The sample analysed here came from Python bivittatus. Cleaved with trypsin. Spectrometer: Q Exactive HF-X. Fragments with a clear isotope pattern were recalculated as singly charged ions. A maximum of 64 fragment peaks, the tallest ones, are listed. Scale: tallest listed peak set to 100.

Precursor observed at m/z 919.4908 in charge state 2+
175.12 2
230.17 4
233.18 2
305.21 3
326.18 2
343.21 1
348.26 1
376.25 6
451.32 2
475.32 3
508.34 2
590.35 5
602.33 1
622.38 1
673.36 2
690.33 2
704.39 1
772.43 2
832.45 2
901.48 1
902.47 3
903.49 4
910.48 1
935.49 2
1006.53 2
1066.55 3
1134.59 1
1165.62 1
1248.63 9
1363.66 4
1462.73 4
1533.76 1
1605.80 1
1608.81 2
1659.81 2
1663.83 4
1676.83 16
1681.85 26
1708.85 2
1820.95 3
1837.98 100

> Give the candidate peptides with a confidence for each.
[TMTpro]-AVDNQAYVATASPAR (high)

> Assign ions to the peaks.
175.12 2 y1
230.17 4 ?
233.18 2 ?
305.21 3 whole tag
326.18 2 y3-NH3
343.21 1 y3
348.26 1 a1
376.25 6 b1
451.32 2 ?
475.32 3 b2
508.34 2 ?
590.35 5 b3
602.33 1 y6
622.38 1 ?
673.36 2 y7
690.33 2 ?
704.39 1 b4
772.43 2 y8
832.45 2 b5
901.48 1 ?
902.47 3 ?
903.49 4 b6
910.48 1 precursor-H2O^2+
935.49 2 y9
1006.53 2 y10
1066.55 3 b7
1134.59 1 y11
1165.62 1 b8
1248.63 9 y12
1363.66 4 y13
1462.73 4 y14
1533.76 1 ?
1605.80 1 ?
1608.81 2 ?
1659.81 2 ?
1663.83 4 ?
1676.83 16 ?
1681.85 26 ?
1708.85 2 ?
1820.95 3 ?
1837.98 100 precursor

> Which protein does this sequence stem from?
omega-amidase (NIT2, A0A9F2N8R2), residues 203 to 217.